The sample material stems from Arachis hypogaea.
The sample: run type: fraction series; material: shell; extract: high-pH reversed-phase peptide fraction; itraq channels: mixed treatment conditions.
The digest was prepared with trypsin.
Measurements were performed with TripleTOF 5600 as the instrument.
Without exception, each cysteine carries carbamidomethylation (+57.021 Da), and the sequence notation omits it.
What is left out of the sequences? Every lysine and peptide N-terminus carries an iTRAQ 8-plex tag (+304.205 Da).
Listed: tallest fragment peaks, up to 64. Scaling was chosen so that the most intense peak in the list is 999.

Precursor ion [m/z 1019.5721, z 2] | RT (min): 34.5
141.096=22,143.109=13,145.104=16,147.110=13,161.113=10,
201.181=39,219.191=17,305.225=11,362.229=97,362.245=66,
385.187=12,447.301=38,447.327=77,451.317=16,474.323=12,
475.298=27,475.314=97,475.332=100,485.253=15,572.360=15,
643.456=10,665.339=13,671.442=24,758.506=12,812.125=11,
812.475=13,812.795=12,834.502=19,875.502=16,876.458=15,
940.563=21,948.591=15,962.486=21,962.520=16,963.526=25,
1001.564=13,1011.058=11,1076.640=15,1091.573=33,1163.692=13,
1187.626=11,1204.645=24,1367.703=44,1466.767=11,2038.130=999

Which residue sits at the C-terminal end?
Arginine (R).

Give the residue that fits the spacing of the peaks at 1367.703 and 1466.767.
Between the peaks lies a gap of 99.064, matching valine (V), for which the residue mass is 99.068.

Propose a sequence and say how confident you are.
1) GLPVYIESPIYNVNR	confident

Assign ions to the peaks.
665.339 is y5, 962.520 is y8, 1204.645 is y10, 1367.703 is y11, 1466.767 is y12, 362.229 is b1, 475.314 is b2, 572.360 is b3, 671.442 is b4, 834.502 is b5, 1076.640 is b7, 485.253 is y4-NH3, 1187.626 is y10-NH3, 447.327 is a2, 1011.058 is p-NH3++, 2038.130 is p

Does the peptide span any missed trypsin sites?
Missed sites: 0.